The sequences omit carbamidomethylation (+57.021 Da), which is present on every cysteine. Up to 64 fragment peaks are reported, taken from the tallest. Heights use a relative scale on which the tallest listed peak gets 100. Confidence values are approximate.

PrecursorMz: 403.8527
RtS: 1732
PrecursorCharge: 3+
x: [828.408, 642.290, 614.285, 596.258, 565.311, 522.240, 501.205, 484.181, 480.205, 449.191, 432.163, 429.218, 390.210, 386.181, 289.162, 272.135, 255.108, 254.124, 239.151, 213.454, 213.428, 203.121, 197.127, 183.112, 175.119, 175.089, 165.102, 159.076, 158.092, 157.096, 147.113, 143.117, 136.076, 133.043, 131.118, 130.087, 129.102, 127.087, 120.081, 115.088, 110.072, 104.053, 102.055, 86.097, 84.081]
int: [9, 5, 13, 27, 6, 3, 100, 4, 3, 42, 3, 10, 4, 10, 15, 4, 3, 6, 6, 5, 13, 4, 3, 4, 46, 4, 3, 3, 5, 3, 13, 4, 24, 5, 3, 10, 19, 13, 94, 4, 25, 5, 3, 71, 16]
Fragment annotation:
175.119	y1
289.162	y2
449.191	y3
596.258	y4
386.181	b3
501.205	b4
614.285	b5
158.092	y1-NH3
272.135	y2-NH3
432.163	y3-NH3
254.124	b2-NH3
484.181	b4-NH3
86.097	immonium L/I
120.081	immonium F
133.043	immonium C(cam)
Assignment: NRDDIFCNR (0.99)
Mods: only the fixed ones; Elemental formula: C48H76N18O17S; Calculated mass: 1208.5357 Da; Backbone bonds with an ion: 6 of 8; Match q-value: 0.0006; Taxon: Dreissena polymorpha; Precursor neutral mass: 1208.536 Da; Residues the ladder does not order: N1-D3

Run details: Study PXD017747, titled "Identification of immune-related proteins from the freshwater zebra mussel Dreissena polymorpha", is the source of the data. The specimen is from Dreissena polymorpha. The proteins had been digested by trypsin. Measured on Q Exactive HF.